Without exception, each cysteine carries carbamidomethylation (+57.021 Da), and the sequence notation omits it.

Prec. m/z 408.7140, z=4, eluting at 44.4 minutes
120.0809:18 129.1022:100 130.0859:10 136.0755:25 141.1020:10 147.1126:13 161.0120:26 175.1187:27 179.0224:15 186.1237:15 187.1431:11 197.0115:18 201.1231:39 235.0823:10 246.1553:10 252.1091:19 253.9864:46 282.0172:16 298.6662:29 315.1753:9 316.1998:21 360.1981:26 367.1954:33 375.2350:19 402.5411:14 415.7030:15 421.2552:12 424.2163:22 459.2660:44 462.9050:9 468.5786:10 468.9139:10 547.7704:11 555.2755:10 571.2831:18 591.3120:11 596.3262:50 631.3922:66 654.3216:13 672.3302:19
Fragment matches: 596.33 y5, 459.27 y4, 201.12 a2, 367.20 y6²⁺, 298.67 y5²⁺, 175.12 y1, 360.20 y3, 424.22 y7²⁺, 252.11 int NH, 672.33 b6, 571.28 b5, 415.70 y7-NH3²⁺, 654.32 b6-H2O, 468.91 y12³⁺ M+1, 246.16 y2, 468.58 y12³⁺
Top candidate: DIRGETLNHHVNAR (0.99)
Elemental formula: C67H110N26O22
Calculated mass: 1630.8288 Da
Stretches of unproven order: D1-I2, R3-E5

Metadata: Species in the dataset: Homo sapiens and Mus musculus. Cleaved with trypsin. Data acquired on Q Exactive.